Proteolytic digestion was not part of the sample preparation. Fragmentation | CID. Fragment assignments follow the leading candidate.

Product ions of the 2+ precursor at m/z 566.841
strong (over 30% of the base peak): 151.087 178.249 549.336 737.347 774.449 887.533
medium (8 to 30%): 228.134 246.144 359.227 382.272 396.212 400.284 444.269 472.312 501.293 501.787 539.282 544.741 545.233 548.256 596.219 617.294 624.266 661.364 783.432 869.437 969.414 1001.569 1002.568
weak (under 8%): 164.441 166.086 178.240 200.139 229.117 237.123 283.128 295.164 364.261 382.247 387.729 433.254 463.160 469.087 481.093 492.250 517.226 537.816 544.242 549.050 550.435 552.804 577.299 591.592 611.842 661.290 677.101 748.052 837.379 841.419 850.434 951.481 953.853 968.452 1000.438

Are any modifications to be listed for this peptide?
Negative.

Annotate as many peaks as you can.
228.134,y2-18
229.117,y2-17
246.144,y2
359.227,y3
387.729,b6(2+)
433.254,b3
444.269,b7(2+)
472.312,y4
501.293,b8(2+)
661.364,b5
774.449,b6
887.533,b7
1001.569,b8
1002.568,b8 M+1

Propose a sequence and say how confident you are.
RYLEVLINL, 0.99

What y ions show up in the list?
y2, y3 and y4.

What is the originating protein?
RNA-binding protein 43 (RBM43, Q6ZSC3), residues 319 to 327.

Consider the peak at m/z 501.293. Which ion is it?
The signal at m/z 501.293 is annotated b8(2+): the first 8 residues (RYLEVLIN), charge 2+.

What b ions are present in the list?
b3, b5, b6, b7 and b8.